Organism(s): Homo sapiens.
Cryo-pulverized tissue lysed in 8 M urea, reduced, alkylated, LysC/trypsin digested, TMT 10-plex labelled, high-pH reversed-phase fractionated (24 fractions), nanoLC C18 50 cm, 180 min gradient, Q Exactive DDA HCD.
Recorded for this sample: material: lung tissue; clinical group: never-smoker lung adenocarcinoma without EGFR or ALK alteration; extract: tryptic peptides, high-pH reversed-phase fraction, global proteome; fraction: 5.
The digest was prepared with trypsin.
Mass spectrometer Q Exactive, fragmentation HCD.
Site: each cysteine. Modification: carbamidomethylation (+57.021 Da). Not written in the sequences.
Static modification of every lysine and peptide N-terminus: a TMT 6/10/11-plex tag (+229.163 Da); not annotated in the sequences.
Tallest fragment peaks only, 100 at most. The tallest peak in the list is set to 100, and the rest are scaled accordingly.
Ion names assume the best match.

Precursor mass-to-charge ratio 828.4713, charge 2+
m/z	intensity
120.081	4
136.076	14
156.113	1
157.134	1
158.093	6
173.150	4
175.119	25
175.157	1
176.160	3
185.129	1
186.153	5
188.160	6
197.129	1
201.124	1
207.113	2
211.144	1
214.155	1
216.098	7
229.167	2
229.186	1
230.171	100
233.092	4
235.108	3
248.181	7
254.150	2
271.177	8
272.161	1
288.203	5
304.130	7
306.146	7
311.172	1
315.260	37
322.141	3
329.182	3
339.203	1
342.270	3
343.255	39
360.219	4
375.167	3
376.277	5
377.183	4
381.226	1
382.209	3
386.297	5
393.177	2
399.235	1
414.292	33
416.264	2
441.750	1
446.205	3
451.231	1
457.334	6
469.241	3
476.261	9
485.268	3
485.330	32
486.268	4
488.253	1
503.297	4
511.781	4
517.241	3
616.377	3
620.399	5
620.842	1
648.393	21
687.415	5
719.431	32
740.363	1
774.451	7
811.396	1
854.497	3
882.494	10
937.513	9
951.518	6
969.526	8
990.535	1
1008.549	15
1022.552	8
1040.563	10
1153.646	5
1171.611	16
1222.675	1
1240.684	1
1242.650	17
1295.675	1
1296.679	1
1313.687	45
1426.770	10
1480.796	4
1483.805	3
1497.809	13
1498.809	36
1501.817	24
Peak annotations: y1 at 175.119; y2 at 288.203; y3 at 416.264; y4 at 503.297; y5 at 616.377; y6 at 687.415; y7 at 774.451; y8 at 937.513; y9 at 1008.549; y10 at 1171.611; y11 at 1242.650; y12 at 1313.687; b1 at 343.255; b2 at 414.292; b3 at 485.330; b4 at 648.393; b5 at 719.431; b6 at 882.494; b7 at 969.526; b8 at 1040.563; b9 at 1153.646; b10 at 1240.684; y1-NH3 at 158.093; y2-NH3 at 271.177; y3-NH3 at 399.235; y4-NH3 at 486.268; y9-H2O at 990.535; y12-H2O at 1295.675; b7-H2O at 951.518; b8-H2O at 1022.552; b10-H2O at 1222.675; a1 at 315.260; a2 at 386.297; a3 at 457.334; a4 at 620.399; a6 at 854.497; int(AL-CO) at 157.134; int(AL) at 185.129; int(LS) at 201.124; int(AY-CO) at 207.113; int(SQ) at 216.098; int(AY) at 235.108; int(SAL-H2O) at 254.150; int(SAL) at 272.161; int(AYS-H2O) at 304.130; int(AAY) at 306.146; int(LSQ-H2O) at 311.172; int(AYS) at 322.141; int(LSQ) at 329.182; int(AAYA) at 377.183; int(AYSA) at 393.177; immonium Y at 136.076; whole tag at 230.171; y12-H2O iso1 at 1296.679
Leading candidate: IAAYAYSALSQIR
Probability correct: 0.99
Chemical formula: C73[13C]4H123N18[15N]O21
Monoisotopic mass: 1654.9245 Da
Intensity explained: 77%
Bond coverage: 12 of 12
Protein match: Ragulator complex protein LAMTOR1 (LAMTOR1, Q6IAA8)
Position in protein: 135-147
Species: Homo sapiens